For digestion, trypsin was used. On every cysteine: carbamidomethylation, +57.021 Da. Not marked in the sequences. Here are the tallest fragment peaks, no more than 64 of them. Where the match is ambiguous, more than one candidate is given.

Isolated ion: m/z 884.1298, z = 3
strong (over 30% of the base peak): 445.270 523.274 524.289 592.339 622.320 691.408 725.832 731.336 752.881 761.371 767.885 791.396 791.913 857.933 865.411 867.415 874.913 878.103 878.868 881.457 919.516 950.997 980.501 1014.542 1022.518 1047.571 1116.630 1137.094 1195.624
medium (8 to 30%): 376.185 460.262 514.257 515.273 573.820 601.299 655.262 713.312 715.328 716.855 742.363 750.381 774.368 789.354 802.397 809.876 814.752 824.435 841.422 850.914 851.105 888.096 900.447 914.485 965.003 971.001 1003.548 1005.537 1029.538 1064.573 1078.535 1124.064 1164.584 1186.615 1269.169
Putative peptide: IFDFVKPGVITGDDVQK(succ)VFQVAK (strong, 90%)
Calculated mass: 2649.4054 Da
Mass error: -14.3 ppm
Explained intensity: 39%
Peak identities: 376.185 b3 | 445.270 y4 | 460.262 y7^2 | 524.289 y8^2 | 573.820 y9^2 | 592.339 y5 | 622.320 b5 | 691.408 y6 | 752.881 b14^2 | 767.885 y13^2 | 824.435 y14^2 | 857.933 b16-NH3^2 | 919.516 y7 | 950.997 y17^2 | 980.501 b17^2 | 1003.548 b9 | 1047.571 y8 | 1064.573 y19^2 | 1116.630 b10 | 1186.615 y21-H2O^2 | 1195.624 y21^2 | 1269.169 y22^2